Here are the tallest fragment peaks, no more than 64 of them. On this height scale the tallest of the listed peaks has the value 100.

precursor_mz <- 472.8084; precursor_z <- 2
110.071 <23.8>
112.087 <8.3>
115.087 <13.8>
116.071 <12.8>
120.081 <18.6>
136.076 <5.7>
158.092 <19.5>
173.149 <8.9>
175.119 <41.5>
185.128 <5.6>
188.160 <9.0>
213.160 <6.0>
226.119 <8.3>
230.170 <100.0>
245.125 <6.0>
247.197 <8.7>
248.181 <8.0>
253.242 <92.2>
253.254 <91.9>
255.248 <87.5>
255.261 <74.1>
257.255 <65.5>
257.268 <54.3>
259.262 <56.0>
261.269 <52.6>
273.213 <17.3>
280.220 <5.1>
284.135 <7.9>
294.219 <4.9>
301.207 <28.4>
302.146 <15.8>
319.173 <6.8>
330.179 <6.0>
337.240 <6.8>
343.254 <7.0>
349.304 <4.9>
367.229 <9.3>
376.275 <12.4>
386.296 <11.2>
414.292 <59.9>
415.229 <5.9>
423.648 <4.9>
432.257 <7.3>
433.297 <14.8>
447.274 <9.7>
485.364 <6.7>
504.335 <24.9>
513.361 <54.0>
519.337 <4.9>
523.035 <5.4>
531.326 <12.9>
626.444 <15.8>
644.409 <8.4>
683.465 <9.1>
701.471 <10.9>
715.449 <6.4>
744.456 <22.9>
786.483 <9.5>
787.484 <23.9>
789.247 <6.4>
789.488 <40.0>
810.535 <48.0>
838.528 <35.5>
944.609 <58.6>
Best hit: (tmt)-AIVLGSR (prob. 0.50); else (tmt)-ALVLGSR (prob. 0.50)
Leucine and isoleucine cannot be told apart here.
Measured neutral mass: 943.602 Da
Explained peaks (first sequence): 175.119 y1; 319.173 y3; 432.257 y4; 531.326 y5; 644.409 y6; 301.207 b1; 414.292 b2; 513.361 b3; 626.444 b4; 683.465 b5; 158.092 y1-NH3; 245.125 y2-NH3; 302.146 y3-NH3; 415.229 y4-NH3; 273.213 a1; 386.296 a2; 485.364 a3; 944.609 p; 112.087 R-NH3 immonium; 230.170 cleaved tag

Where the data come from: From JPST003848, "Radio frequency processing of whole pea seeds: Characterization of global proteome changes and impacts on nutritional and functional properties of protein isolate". The sample was sourced from Lathyrus oleraceus subsp. oleraceus. Sample details: material: seed protein isolate. Proteins were digested with trypsin. The spectra were recorded on Q Exactive.